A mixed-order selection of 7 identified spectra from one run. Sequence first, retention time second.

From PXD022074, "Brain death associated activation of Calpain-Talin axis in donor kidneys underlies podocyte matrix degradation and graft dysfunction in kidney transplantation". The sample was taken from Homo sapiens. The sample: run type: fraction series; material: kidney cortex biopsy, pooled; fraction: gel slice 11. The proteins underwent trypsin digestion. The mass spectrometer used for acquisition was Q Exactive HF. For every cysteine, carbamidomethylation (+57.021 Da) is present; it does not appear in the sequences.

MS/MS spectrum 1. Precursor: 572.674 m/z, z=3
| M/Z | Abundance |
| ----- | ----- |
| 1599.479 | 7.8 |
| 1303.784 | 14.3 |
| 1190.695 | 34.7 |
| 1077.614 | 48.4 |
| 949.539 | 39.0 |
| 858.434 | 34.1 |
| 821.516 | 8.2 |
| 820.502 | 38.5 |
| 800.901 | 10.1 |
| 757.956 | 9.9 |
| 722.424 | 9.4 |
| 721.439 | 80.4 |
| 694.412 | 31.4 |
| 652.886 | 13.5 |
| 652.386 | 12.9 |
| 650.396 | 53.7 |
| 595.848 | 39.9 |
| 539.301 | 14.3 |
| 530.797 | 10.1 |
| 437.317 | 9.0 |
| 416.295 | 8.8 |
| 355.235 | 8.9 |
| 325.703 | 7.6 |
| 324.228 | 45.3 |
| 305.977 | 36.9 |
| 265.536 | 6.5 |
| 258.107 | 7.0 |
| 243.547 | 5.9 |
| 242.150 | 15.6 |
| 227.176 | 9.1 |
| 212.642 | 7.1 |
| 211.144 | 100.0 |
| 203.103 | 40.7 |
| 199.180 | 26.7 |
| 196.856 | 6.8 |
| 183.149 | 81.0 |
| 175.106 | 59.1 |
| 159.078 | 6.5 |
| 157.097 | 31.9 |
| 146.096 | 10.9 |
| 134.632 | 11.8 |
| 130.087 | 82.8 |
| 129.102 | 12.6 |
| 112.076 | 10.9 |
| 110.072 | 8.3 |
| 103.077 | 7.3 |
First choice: TTPLILQEVASFLKR
Assignment confidence: very strong
Marked peaks: 159.078 (internal AS), 175.106 (a2), 183.149 (internal PL-CO), 199.180 (internal LI-CO), 203.103 (b2), 211.144 (internal PL), 227.176 (internal LI), 242.150 (internal LQ), 258.107 (internal QE), 324.228 (internal PLI), 325.703 (y5 2+), 355.235 (internal ILQ), 416.295 (y3), 530.797 (y9-NH3 2+), 539.301 (y9 2+), 595.848 (y10 2+), 650.396 (y5), 652.386 (y11 2+), 652.886 (y11 2+ isotope), 694.412 (internal PLILQE), 721.439 (y6), 820.502 (y7), 949.539 (y8), 1077.614 (y9), 1190.695 (y10), 1303.784 (y11)
RT: 73.2 min

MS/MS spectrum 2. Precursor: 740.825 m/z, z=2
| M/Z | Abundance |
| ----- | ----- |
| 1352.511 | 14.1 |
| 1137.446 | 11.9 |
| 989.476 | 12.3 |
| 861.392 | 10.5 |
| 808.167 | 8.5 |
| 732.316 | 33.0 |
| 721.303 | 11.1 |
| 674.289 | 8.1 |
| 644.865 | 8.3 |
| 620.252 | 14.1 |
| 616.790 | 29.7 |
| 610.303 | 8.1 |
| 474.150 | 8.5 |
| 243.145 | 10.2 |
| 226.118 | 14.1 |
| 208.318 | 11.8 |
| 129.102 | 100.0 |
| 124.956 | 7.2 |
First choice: KNTGTEETKQDDD
Assignment confidence: very strong
Marked peaks: 226.118 (b2-NH3), 243.145 (b2), 474.150 (y4-H2O), 616.790 (b11 2+), 620.252 (y5), 721.303 (y6), 732.316 (p-NH3 2+), 861.392 (b8), 989.476 (b9), 1137.446 (y10)
RT: 17.7 min

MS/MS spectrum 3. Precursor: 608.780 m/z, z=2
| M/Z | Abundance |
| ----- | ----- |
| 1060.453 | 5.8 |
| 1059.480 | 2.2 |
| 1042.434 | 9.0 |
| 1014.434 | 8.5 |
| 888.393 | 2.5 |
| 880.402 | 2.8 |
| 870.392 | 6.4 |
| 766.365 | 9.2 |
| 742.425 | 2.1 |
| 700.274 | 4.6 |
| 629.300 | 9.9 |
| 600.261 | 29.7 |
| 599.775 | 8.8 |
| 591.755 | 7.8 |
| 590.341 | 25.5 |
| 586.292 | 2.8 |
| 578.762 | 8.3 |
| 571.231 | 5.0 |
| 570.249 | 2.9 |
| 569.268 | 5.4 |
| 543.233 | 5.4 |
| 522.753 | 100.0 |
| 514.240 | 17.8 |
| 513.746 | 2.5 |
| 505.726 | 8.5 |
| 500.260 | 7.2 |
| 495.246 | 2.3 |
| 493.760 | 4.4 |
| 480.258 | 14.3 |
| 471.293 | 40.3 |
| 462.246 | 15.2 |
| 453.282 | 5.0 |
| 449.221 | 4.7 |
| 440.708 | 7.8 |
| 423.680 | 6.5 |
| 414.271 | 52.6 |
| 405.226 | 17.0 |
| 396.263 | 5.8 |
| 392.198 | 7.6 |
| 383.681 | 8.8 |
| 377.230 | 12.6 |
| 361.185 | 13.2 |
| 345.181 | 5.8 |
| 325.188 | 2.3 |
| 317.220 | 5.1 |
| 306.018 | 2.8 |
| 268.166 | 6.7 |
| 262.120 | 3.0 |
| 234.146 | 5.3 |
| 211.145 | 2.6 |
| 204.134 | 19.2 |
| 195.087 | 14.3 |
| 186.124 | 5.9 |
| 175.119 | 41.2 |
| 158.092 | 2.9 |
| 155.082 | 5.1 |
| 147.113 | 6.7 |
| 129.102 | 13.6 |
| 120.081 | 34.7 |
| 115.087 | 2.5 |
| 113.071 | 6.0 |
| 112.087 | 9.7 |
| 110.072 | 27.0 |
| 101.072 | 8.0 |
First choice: GDFNHERGER
Assignment confidence: strong
Marked peaks: 110.072 (imm(H)), 112.087 (imm(R-NH3)), 120.081 (imm(F)), 158.092 (y1-NH3), 175.119 (y1), 262.120 (internal FN), 361.185 (y3), 383.681 (y6-NH3 2+), 392.198 (y6 2+), 440.708 (y7-NH3 2+), 449.221 (y7 2+), 500.260 (y4-NH3), 513.746 (y8-H2O 2+), 514.240 (y8-NH3 2+), 522.753 (y8 2+), 543.233 (a5), 571.231 (b5), 599.775 (p-H2O 2+), 600.261 (p-NH3 2+), 629.300 (y5-NH3), 700.274 (b6), 766.365 (y6-NH3), 880.402 (y7-NH3), 1042.434 (b9)
RT: 19.1 min

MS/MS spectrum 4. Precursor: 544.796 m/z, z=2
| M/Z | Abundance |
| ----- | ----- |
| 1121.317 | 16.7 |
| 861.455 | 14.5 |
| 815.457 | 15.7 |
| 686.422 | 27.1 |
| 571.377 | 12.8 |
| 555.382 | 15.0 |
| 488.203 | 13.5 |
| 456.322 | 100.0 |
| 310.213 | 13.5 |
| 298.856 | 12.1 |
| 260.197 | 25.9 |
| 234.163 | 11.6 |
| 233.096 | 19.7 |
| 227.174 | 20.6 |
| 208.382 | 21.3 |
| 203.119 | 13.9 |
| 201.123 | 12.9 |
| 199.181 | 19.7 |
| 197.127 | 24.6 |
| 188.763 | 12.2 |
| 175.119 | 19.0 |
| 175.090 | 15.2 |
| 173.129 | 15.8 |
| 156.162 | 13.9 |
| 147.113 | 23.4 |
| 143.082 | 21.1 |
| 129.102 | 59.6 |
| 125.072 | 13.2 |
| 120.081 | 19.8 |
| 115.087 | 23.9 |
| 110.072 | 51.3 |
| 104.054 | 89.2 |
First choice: AAMEMVPVLK
Assignment confidence: very strong
Marked peaks: 104.054 (imm(M)), 115.087 (a2), 125.072 (b2-H2O), 129.102 (y1-H2O), 143.082 (b2), 147.113 (y1), 197.127 (internal VP), 260.197 (y2), 310.213 (internal PVL), 456.322 (y4), 555.382 (y5), 686.422 (y6), 815.457 (y7)
RT: 50.4 min

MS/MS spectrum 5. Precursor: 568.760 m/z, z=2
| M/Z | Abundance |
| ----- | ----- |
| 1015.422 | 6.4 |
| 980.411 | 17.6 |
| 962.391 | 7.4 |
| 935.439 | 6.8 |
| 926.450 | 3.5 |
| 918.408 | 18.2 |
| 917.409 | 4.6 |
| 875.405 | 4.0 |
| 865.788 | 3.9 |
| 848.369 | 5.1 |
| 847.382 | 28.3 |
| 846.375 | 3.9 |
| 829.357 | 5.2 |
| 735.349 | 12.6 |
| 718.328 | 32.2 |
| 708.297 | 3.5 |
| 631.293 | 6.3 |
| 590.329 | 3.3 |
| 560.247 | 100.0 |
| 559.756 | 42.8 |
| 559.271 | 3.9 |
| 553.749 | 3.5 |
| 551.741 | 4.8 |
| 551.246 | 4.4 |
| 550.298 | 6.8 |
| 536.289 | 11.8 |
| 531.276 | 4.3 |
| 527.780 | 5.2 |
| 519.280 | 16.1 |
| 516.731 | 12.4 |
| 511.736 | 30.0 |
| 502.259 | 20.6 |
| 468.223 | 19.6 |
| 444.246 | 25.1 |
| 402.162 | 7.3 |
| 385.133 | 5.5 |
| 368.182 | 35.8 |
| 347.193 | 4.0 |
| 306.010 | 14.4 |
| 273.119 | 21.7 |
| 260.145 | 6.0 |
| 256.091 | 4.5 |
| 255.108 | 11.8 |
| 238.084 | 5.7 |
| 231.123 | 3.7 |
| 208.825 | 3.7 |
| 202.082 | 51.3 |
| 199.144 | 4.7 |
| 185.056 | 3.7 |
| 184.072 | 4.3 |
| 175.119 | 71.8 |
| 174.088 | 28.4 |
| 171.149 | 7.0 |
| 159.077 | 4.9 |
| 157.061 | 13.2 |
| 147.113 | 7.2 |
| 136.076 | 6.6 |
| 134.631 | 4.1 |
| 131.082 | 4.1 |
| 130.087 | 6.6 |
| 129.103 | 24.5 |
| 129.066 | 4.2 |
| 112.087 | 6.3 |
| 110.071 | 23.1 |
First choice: NSAESEGMRR
Assignment confidence: very strong
Marked peaks: 112.087 (imm(R-NH3)), 131.082 (internal SA-CO), 159.077 (internal SA), 174.088 (a2), 175.119 (y1), 184.072 (b2-H2O), 185.056 (b2-NH3), 202.082 (b2), 255.108 (b3-H2O), 256.091 (b3-NH3), 273.119 (b3), 368.182 (y6 2+), 385.133 (b4-NH3), 402.162 (b4), 468.223 (y8 2+), 502.259 (y4-NH3), 511.736 (y9 2+), 519.280 (y4), 559.756 (p-H2O 2+), 560.247 (p-NH3 2+), 631.293 (y5-NH3), 718.328 (y6-NH3), 735.349 (y6), 847.382 (y7-NH3), 918.408 (y8-NH3), 935.439 (y8), 962.391 (b9)
RT: 19.1 min

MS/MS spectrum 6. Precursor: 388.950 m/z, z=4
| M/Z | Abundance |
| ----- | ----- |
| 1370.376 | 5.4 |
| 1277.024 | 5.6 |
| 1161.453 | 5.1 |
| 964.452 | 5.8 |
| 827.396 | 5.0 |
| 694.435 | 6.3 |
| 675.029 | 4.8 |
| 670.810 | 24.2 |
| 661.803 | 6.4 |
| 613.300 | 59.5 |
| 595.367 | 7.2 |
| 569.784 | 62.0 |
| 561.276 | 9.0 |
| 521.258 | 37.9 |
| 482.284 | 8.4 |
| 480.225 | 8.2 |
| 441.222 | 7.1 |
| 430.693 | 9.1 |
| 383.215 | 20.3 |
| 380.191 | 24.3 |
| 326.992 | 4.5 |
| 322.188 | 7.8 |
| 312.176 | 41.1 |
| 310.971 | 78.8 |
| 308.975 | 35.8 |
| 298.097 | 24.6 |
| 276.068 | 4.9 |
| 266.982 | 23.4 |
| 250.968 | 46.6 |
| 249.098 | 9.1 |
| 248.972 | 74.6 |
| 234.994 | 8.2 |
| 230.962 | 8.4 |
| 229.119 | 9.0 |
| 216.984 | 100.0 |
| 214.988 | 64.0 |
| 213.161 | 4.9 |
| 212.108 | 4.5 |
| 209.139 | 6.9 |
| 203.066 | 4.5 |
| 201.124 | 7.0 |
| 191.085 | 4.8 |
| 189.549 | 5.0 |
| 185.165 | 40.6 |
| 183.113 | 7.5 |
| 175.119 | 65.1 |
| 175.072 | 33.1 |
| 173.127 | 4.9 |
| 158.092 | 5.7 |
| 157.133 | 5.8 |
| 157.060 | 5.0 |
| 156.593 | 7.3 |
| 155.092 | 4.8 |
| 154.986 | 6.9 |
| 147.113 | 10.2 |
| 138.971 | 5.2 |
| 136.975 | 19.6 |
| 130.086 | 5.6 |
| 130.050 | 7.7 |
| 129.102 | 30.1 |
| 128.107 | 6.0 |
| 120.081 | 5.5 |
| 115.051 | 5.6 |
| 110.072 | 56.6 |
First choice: VLDSPSRLDEEHR
Assignment confidence: very strong
Marked peaks: 110.072 (imm(H)), 156.593 (y2 2+), 158.092 (y1-NH3), 175.119 (y1), 185.165 (a2), 212.108 (y3-H2O 2+), 213.161 (b2), 312.176 (y2), 380.191 (y9 3+), 441.222 (y3), 521.258 (y8 2+), 561.276 (y9-NH3 2+), 569.784 (y9 2+), 613.300 (y10 2+), 661.803 (y11-H2O 2+), 670.810 (y11 2+)
Another precursor seems to contribute: HCPTVQHVLVAHR, charge 4, m/z 389.21; its peaks: 298.097 (b2), 383.215 (y3), 482.284 (y4), 595.367 (y5), 694.435 (y6)
RT: 27.4 min

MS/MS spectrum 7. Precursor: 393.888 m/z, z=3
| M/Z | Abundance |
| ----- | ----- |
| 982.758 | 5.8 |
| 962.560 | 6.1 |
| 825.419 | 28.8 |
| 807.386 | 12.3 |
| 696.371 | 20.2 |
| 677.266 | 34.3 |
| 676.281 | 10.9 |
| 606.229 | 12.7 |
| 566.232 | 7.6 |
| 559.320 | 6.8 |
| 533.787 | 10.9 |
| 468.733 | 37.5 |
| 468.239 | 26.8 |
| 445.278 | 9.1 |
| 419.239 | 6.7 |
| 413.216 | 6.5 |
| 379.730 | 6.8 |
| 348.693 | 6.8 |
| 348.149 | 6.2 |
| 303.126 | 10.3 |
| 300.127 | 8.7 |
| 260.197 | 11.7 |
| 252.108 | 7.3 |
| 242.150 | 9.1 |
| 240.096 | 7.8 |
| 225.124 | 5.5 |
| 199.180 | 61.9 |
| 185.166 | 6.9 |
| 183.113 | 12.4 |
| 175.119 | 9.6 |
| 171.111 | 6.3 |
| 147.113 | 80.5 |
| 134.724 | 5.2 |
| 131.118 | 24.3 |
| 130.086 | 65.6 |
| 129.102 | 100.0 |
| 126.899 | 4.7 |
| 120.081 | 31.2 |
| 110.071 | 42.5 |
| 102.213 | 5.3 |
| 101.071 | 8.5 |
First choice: LLQEHNNALK
Assignment confidence: very strong
Marked peaks: 101.071 (imm(Q)), 110.071 (imm(H)), 129.102 (y1-H2O), 130.086 (y1-NH3), 147.113 (y1), 199.180 (a2), 242.150 (internal LQ), 252.108 (internal HN), 260.197 (y2), 348.693 (y6 2+), 413.216 (y7 2+), 445.278 (y4), 468.239 (y8-H2O 2+), 468.733 (y8-NH3 2+), 533.787 (y9 2+), 559.320 (y5), 696.371 (y6), 825.419 (y7)
RT: 25.5 min